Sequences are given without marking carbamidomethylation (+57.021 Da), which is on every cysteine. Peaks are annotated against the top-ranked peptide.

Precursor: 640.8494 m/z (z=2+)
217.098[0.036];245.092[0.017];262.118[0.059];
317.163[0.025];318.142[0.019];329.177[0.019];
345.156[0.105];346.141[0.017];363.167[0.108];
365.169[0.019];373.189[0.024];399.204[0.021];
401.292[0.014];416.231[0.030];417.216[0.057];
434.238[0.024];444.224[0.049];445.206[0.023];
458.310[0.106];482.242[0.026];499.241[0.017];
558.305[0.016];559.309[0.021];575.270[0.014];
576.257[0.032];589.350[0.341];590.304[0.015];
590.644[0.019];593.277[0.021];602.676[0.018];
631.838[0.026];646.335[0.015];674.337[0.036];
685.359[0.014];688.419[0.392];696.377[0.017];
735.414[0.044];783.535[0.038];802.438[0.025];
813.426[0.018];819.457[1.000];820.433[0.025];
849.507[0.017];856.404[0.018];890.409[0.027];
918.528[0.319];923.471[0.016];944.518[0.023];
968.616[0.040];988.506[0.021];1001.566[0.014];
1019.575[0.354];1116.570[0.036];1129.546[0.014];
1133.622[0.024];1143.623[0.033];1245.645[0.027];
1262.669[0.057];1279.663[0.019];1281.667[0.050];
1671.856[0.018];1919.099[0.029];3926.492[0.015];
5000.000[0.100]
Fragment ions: y(7) at 819.457, y(6) at 688.419, y(9) at 1019.575, y(5) at 589.350, y(8) at 918.528, b(3) at 363.167, y(4) at 458.310, b(3)-H2O at 345.156, b(2) at 262.118, b(4)-H2O at 444.224, b(6)-H2O at 674.337, precursor-H2O++ at 631.838, y(7)-NH3 at 802.438, y(10) at 1133.622, b(4)-NH3 at 445.206, b(5) at 593.277, b(3)-NH3 at 346.141, b(2)-NH3 at 245.092, y(10)-H2O++ at 558.305, y(3) at 401.292, b(5)-H2O at 575.270, y(9)-H2O at 1001.566
Best candidate: FNTVMVMGLIR 99%
Mods: none; Error: +4.8 ppm; Cleavages seen: 8 of 10; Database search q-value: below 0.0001; Observed mass: 1279.684 Da; Stretches of unproven order: L9-R11

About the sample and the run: The sample analysed here came from Adineta vaga. The sample: material: whole animal soluble protein extract. For digestion, trypsin was used. Analysis was carried out on timsTOF Pro.